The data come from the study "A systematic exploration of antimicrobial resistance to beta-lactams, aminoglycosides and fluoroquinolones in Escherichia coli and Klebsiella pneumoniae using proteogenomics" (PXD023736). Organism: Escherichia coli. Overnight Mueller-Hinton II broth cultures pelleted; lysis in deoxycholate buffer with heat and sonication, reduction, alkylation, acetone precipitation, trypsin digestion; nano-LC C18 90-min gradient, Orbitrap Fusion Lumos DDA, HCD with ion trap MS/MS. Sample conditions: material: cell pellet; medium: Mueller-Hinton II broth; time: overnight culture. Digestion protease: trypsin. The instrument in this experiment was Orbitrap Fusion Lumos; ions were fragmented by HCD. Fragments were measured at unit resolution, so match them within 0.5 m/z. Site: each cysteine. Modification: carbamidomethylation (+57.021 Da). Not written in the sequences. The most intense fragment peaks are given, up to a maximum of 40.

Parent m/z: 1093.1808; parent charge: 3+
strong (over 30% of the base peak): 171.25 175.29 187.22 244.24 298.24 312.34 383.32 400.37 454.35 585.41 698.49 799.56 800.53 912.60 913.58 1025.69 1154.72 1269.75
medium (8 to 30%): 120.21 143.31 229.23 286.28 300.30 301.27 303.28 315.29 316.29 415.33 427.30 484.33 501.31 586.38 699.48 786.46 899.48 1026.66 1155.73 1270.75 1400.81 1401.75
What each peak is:
y_1 +R	175.29
y_2 +H	312.34
y_3 +A	383.32
y_4 +A	454.35
y_5 +M	585.41
y_6 +L	698.49
y_7 +T	799.56
y_7^2	400.37
y_8 +L	912.60
y_9 +L	1025.69
y_10 +E	1154.72
y_11 +D	1269.75
y_12 +M	1400.81
b_2 +VA	171.25
b_3 +D	286.28
b_8	786.46
b_9 +I	899.48
a_2	143.31
imm F	120.21
y_5+i	586.38
y_6+i	699.48
y_7+i	800.53
y_8+i	913.58
y_9+i	1026.66
y_10+i	1155.73
y_11+i	1270.75
y_12+i	1401.75
Candidate: VADQGEEGIVEADSADGSFMDELLTLMAAHR - 90%
Modified residues: none; Chemical formula: C137H217N37O52S2; Calculated mass: 3276.4915 Da; Precursor mass error: +8.9 ppm; Backbone bonds with an ion: 16 of 30; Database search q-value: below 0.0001; Residues the ladder does not order: V1-A2, Q4-G8, V10-F19